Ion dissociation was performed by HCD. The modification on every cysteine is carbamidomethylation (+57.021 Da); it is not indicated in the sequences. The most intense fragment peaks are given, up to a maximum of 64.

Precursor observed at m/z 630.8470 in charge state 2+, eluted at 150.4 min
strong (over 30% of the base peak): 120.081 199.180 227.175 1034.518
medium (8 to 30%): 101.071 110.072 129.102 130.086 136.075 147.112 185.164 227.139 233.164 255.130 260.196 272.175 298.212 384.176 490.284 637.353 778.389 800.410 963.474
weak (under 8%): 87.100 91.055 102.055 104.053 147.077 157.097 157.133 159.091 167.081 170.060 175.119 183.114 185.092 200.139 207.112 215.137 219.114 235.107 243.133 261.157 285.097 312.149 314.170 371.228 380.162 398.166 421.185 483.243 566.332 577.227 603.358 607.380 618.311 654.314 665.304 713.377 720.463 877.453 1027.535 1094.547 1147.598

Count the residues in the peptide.
Its length is 10 residues.

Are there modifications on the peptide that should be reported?
No.

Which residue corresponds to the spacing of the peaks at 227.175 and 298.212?
The gap amounts to 71.037; the matching residue is alanine (A) at residue mass 71.037.

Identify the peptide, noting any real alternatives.
LLAYYFTELK
Match confidence: 99%
Could also be: none in contention

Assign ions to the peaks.
a2	199.18
b2	227.18
imm. F	120.08
y8	1034.52
imm. Y	136.08
y1	147.11
y7	963.47
y1-H2O	129.10
y6	800.41
b3	298.21
y1-NH3	130.09
y5	637.35
y4	490.28
y2	260.20
internal-EL	243.13
y9	1147.60
internal-AY-CO	207.11
internal-AY	235.11
imm. E	102.06
internal-EL-CO	215.14
y3-H2O	371.23

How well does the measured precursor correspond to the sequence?
The error is -0.6 ppm, given a calculated m/z of 630.8474.